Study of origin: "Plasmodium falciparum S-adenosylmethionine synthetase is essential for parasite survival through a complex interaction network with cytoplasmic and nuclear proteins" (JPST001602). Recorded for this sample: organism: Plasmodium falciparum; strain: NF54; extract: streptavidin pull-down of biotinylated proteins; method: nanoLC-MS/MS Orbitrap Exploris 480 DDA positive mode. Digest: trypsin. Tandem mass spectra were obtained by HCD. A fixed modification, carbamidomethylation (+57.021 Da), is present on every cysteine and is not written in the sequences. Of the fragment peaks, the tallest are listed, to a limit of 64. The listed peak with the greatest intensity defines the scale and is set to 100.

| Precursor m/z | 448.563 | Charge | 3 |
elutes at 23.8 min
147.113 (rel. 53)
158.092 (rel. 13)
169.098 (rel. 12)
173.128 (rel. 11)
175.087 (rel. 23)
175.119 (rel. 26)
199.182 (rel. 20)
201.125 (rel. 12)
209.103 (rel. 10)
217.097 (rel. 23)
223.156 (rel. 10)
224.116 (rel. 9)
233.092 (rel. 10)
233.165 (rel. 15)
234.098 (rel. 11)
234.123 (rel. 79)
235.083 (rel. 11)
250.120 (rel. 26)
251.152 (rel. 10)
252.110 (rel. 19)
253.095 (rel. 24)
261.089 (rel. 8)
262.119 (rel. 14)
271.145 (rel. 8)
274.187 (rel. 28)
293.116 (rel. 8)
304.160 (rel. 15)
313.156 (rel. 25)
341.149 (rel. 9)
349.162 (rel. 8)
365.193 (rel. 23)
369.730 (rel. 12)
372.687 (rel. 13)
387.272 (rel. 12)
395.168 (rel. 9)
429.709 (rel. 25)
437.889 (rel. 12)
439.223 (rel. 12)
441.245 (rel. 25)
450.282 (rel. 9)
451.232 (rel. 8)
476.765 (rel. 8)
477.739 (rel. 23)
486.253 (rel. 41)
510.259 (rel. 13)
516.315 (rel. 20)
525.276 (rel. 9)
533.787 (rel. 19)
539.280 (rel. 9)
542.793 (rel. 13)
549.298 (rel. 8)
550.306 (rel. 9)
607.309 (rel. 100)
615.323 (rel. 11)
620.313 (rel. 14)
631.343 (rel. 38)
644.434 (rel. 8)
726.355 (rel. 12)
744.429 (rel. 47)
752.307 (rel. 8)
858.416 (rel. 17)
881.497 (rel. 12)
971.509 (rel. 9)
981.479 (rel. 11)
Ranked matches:
  NYNAHIDELVR | 99%
Calculated monoisotopic mass: 1342.6630 Da | Cleavages seen: 10 of 10 | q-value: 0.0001 | Observed mass: 1342.667 Da
Marked peaks:
147.113 (rel. 53) <unknown>
158.092 (rel. 13) <y1-17>
169.098 (rel. 12) <unknown>
173.128 (rel. 11) <unknown>
175.087 (rel. 23) <unknown>
175.119 (rel. 26) <y1>
199.182 (rel. 20) <unknown>
201.125 (rel. 12) <unknown>
209.103 (rel. 10) <unknown>
217.097 (rel. 23) <unknown>
223.156 (rel. 10) <unknown>
224.116 (rel. 9) <unknown>
233.092 (rel. 10) <unknown>
233.165 (rel. 15) <unknown>
234.098 (rel. 11) <unknown>
234.123 (rel. 79) <unknown>
235.083 (rel. 11) <unknown>
250.120 (rel. 26) <a2>
251.152 (rel. 10) <unknown>
252.110 (rel. 19) <unknown>
253.095 (rel. 24) <unknown>
261.089 (rel. 8) <b2-17>
262.119 (rel. 14) <unknown>
271.145 (rel. 8) <unknown>
274.187 (rel. 28) <y2>
293.116 (rel. 8) <unknown>
304.160 (rel. 15) <unknown>
313.156 (rel. 25) <unknown>
341.149 (rel. 9) <unknown>
349.162 (rel. 8) <unknown>
365.193 (rel. 23) <unknown>
369.730 (rel. 12) <unknown>
372.687 (rel. 13) <unknown>
387.272 (rel. 12) <y3>
395.168 (rel. 9) <unknown>
429.709 (rel. 25) <unknown>
437.889 (rel. 12) <unknown>
439.223 (rel. 12) <unknown>
441.245 (rel. 25) <y7^2+>
450.282 (rel. 9) <unknown>
451.232 (rel. 8) <unknown>
476.765 (rel. 8) <y8^2+>
477.739 (rel. 23) <unknown>
486.253 (rel. 41) <unknown>
510.259 (rel. 13) <unknown>
516.315 (rel. 20) <y4>
525.276 (rel. 9) <y9-17^2+>
533.787 (rel. 19) <y9^2+>
539.280 (rel. 9) <unknown>
542.793 (rel. 13) <unknown>
549.298 (rel. 8) <unknown>
550.306 (rel. 9) <unknown>
607.309 (rel. 100) <unknown>
615.323 (rel. 11) <y10^2+>
620.313 (rel. 14) <unknown>
631.343 (rel. 38) <y5>
644.434 (rel. 8) <unknown>
726.355 (rel. 12) <unknown>
744.429 (rel. 47) <y6>
752.307 (rel. 8) <unknown>
858.416 (rel. 17) <unknown>
881.497 (rel. 12) <unknown>
971.509 (rel. 9) <unknown>
981.479 (rel. 11) <unknown>
Looks chimeric with: NFILNHPAYEK [z=3] - y1 147.113, b2 262.119, y3 439.223, y4 510.259, y5 607.309, y7 858.416